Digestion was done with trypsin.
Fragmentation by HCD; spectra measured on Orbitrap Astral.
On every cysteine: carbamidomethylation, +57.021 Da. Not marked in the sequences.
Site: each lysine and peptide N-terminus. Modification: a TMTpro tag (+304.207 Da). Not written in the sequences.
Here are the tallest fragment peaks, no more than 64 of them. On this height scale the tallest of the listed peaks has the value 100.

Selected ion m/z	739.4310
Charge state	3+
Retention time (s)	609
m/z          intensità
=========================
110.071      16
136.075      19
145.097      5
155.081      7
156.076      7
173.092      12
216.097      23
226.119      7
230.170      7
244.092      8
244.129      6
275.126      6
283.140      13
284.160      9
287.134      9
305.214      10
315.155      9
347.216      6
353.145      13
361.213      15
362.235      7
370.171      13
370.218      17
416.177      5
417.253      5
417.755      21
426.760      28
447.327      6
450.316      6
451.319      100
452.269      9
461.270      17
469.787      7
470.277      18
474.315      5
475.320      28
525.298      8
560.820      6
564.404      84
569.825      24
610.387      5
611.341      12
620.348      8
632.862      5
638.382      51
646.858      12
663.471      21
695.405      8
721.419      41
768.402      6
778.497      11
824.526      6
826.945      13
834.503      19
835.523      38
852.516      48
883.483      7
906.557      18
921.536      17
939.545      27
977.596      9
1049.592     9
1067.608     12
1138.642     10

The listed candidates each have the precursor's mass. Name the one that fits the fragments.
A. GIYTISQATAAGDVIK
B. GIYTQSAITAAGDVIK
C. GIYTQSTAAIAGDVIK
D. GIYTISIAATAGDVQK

It is A, GIYTISQATAAGDVIK. Series b and y, matched ions: 14 for A, 11 for B, 9 for C and 8 for D.

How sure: confident
Matched peaks: 136.075 = imm. Y, 145.097 = int. AT-CO, 155.081 = int. AT-H2O, 173.092 = int. AT, 216.097 = int. SQ, 226.119 = int. ATA-H2O, 244.092 = int. AGD, 244.129 = int. ATA, 287.134 = int. SQA, 305.214 = tag ion, 362.235 = b1, 447.327 = a2, 451.319 = y1, 475.320 = b2, 564.404 = y2, 610.387 = a3, 638.382 = b3, 663.471 = y3, 721.419 = b4-H2O, 778.497 = y4, 834.503 = b5-H2O, 835.523 = y5, 852.516 = b5, 906.557 = y6, 921.536 = b6-H2O, 939.545 = b6, 977.596 = y7, 1049.592 = b7-H2O, 1067.608 = b7, 1138.642 = b8